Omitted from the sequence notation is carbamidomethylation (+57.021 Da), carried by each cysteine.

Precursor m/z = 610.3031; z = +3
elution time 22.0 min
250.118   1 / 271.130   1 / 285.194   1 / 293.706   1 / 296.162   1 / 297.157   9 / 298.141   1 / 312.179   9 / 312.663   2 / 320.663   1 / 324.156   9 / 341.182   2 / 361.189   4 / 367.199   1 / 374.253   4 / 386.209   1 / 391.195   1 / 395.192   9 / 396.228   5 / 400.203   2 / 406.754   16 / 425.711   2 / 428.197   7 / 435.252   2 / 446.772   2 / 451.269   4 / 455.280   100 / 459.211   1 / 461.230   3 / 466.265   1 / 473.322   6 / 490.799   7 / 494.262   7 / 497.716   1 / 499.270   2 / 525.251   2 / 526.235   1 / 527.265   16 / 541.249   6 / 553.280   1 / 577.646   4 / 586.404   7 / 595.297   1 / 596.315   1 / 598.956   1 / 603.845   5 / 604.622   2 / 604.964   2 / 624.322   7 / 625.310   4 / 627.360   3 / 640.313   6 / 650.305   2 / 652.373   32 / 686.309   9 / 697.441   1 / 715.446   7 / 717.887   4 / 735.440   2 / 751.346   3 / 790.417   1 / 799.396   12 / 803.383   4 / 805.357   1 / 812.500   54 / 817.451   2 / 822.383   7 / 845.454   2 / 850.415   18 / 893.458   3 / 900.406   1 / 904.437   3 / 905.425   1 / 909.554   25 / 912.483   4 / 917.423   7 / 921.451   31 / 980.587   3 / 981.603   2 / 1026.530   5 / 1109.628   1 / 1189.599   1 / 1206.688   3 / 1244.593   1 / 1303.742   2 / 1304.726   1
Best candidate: LREDGDLLNYVNDHR 0.90
Calculated monoisotopic mass: 1827.8864 Da
Matched intensity: 14%
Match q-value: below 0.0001
Residues whose order the peaks leave open: L1-D6, N12-D13, H14-R15
Peak assignments: {"y4++": 271.130, "y2": 312.179, "y5++": 320.663, "b7-H2O++": 391.195, "b7++": 400.203, "y7++": 459.211, "y4": 541.249, "b5-H2O": 553.280, "b10++": 595.297, "prec-NH3+++": 604.622, "y5": 640.313, "b6": 686.309, "b7": 799.396, "y6": 803.383, "y7-NH3": 900.406, "b8": 912.483, "y7": 917.423, "b9": 1026.530, "b10": 1189.599}
Probable second peptide in the scan: VPAQMPPEAPPELVAKR (3+), giving y3 374.253, b4 396.228, y4 473.322, b5 527.265, y5 586.404, b6 624.322, y6 715.446, y7 812.500, b8 850.415, y8 909.554, b9 921.451, y9 980.587, y10 1109.628, y11 1206.688, y12 1303.742

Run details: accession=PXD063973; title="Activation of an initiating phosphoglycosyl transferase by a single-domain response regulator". Sample: Myxococcus xanthus DK 1622. Sample details: strain: DK1622 background; material: cells. Cleavage enzyme: trypsin. MS/MS on Orbitrap Exploris 480, fragmentation by HCD.